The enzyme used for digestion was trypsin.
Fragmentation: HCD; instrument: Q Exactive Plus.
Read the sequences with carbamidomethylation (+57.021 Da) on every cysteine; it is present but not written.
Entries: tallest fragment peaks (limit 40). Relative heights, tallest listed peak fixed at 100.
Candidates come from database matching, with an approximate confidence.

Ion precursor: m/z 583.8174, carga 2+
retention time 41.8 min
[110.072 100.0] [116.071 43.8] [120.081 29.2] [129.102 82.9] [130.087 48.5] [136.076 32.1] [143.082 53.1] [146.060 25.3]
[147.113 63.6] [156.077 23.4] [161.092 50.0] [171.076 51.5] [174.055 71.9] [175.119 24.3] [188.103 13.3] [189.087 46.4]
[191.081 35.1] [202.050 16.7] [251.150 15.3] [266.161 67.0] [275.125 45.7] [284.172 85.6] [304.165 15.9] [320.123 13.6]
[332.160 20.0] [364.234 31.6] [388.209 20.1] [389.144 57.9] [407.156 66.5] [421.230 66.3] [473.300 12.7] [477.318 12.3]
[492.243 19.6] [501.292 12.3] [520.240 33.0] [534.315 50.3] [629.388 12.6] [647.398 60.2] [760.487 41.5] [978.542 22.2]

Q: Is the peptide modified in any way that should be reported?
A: Yes, it is modified: dioxidation on W3.

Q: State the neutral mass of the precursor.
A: A neutral mass of 1165.620 Da follows from (m/z − 1.00728) × 2.

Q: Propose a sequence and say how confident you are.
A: {"STW[Dioxidation]LILHHK": 0.90}

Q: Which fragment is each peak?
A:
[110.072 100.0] [H immonium] [116.071 43.8] [?] [120.081 29.2] [?] [129.102 82.9] [y1-18] [130.087 48.5] [y1-17] [136.076 32.1] [?] [143.082 53.1] [?] [146.060 25.3] [?]
[147.113 63.6] [y1] [156.077 23.4] [?] [161.092 50.0] [a2] [171.076 51.5] [b2-18] [174.055 71.9] [?] [175.119 24.3] [?] [188.103 13.3] [?] [189.087 46.4] [b2]
[191.081 35.1] [?] [202.050 16.7] [?] [251.150 15.3] [internal LH] [266.161 67.0] [y2-18] [275.125 45.7] [internal HH] [284.172 85.6] [y2] [304.165 15.9] [internal W[Dioxidation]L-28] [320.123 13.6] [internal TW[Dioxidation]]
[332.160 20.0] [internal W[Dioxidation]L] [364.234 31.6] [internal ILH] [388.209 20.1] [internal LHH] [389.144 57.9] [b3-18] [407.156 66.5] [b3] [421.230 66.3] [y3] [473.300 12.7] [?] [477.318 12.3] [internal LILH]
[492.243 19.6] [a4] [501.292 12.3] [internal ILHH] [520.240 33.0] [b4] [534.315 50.3] [y4] [629.388 12.6] [?] [647.398 60.2] [y5] [760.487 41.5] [y6] [978.542 22.2] [y7]

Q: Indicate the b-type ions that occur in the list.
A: b2, b3 and b4.

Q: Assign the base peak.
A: The peak at m/z 110.072 is H immonium: the immonium ion of histidine.

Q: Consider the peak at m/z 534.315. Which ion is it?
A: The peak at m/z 534.315 comes from y4, that is, the last 4 residues (LHHK), charge 1+.